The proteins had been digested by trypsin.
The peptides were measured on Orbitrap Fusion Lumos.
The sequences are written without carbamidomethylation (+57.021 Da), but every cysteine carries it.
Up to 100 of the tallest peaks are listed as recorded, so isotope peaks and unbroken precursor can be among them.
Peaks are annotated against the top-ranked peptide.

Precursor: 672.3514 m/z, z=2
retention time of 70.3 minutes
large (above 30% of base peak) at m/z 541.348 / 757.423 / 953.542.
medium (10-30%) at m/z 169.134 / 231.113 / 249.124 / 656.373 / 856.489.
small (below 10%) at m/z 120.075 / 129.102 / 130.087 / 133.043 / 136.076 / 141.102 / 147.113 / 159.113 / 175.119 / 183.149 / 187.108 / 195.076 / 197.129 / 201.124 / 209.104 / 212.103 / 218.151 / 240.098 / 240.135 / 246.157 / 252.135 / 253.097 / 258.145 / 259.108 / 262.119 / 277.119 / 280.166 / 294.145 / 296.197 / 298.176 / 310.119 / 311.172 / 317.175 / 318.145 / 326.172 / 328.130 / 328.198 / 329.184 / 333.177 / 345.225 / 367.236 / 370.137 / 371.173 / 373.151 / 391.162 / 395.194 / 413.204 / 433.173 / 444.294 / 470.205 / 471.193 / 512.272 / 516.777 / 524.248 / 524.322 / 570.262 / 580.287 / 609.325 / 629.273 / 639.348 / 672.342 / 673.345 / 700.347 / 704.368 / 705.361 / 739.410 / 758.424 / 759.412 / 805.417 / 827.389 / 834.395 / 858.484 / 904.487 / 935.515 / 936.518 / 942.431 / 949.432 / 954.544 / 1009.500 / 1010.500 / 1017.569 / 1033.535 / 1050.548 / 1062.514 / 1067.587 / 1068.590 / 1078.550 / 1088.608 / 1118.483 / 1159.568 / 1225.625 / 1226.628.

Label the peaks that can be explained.
y1: 175.119
y2: 246.157
y3: 345.225
y4: 444.294
y5: 541.348
y6: 656.373
y7: 757.423
y8: 856.489
y9: 953.542
y10: 1067.587
b2: 277.119
b3: 391.162
y3-NH3: 328.198
y5-NH3: 524.322
y6-NH3: 639.348
y7-H2O: 739.410
b2-H2O: 259.108
b3-H2O: 373.151
b4-H2O: 470.205
b4-NH3: 471.193
b5-NH3: 570.262
a2: 249.124
int PV-CO: 169.134
int PV: 197.129
int VT: 201.124
int NP: 212.103
int FN: 262.119
int PVT-H2O: 280.166
int PVV: 296.197
int PVT: 298.176
int NPV: 311.172
int PVVA: 367.236
int PVTD: 413.204
int PVTDPV: 609.325
y7 isotope: 758.424
y9 isotope: 954.544
y10 isotope: 1068.590

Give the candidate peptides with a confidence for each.
EFNPVTDPVVAR
Certainty: high, 99%
Close rivals: none close

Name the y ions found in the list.
y1, y2, y3, y4, y5, y6, y7, y8, y9 and y10.